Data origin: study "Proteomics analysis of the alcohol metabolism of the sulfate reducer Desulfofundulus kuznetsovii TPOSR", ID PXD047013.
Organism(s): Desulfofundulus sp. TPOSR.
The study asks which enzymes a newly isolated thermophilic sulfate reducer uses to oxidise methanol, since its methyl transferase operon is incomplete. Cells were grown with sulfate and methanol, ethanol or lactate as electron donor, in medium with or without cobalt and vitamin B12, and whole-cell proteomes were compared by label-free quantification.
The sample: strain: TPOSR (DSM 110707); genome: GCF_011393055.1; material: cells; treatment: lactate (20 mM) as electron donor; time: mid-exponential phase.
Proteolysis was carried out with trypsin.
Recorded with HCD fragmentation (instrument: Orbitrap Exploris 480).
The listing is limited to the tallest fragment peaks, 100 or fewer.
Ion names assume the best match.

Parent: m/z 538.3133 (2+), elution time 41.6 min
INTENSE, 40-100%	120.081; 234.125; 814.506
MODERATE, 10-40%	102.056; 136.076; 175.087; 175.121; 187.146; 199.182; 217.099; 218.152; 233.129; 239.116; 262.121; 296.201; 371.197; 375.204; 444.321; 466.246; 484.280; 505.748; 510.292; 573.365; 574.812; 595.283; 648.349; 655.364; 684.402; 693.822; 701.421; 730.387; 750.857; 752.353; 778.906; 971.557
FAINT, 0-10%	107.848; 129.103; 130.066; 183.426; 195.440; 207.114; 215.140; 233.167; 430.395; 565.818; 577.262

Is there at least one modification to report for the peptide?
No, none.

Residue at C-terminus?
Lysine, i.e. K.

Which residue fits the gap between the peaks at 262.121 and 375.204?
Here the gap is 113.083, a match for leucine or isoleucine (L/I) with its residue mass of 113.084.

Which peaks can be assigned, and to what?
218.152 = y2 +AK; 444.321 = y4 +LI; 573.365 = y5 +E; 701.421 = y6 +Q; 814.506 = y7 +L; 262.121 = b2 +NF; 375.204 = b3 +L; 129.103 = y1-H2O; 684.402 = y6-NH3; 234.125 = a2; 371.197 = internal-LQE; 484.280 = internal-LQEL; 102.056 = E immonium; 120.081 = F immonium

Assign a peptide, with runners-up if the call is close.
* NFLQELIAK (almost certain)

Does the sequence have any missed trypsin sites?
Missed cleavages: none.